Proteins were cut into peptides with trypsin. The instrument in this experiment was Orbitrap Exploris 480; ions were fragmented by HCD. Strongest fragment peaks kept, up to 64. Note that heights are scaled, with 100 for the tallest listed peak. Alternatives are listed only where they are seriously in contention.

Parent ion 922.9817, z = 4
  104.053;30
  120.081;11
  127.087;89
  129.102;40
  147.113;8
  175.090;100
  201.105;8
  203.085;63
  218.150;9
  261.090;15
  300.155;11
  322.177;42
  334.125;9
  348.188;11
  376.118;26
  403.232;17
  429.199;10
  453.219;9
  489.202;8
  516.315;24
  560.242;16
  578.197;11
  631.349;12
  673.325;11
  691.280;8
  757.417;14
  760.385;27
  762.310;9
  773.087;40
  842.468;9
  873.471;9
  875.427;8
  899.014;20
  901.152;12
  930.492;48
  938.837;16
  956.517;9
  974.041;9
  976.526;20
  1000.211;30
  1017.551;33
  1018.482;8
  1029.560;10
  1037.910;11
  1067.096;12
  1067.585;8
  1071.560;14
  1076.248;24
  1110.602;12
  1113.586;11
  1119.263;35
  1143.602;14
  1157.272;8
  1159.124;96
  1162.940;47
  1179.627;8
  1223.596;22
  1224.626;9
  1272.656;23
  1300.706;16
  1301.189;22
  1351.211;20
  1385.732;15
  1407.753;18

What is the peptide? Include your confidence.
AMMEDIAILTGGKCITEDLGIKLENVGIEDLGQAK (confidence 0.99)

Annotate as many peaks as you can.
175.090  a2
203.085  b2
930.492  y9
1162.940  y33+++
129.102  y1-H2O
1119.263  y32+++
104.053  immonium M
1000.211  y29+++
760.385  y7
376.118  int(MED)
1076.248  y31+++
516.315  y5
1272.656  y12
1351.211  y26++
976.526  y28+++
899.014  y17++
1407.753  y27++
403.232  y4
938.837  y27+++
261.090  int(ME)
1385.732  y13
1143.602  y11
757.417  y14++
1071.560  y20++
901.152  y26+++
631.349  y6
578.197  b5
300.155  int(DIA)
1037.910  y30+++
1029.560  y10
429.199  int(EDIA)
762.310  b7
218.150  y2
842.468  y16++
956.517  y18++
334.125  b3
873.471  y8
691.280  b6
1179.627  y22++
147.113  y1
489.202  int(MEDI)

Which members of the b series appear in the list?
b2, b3, b5, b6 and b7.

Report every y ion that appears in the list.
y1, y2, y4, y5, y6, y7, y8, y9, y10, y11, y12, y13, y14, y16, y17, y18, y20, y22, y26, y27, y28, y29, y30, y31, y32 and y33.

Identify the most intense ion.
m/z: 175.090 | Ion: a2 | Description: the first 2 residues (AM), charge 1+, minus CO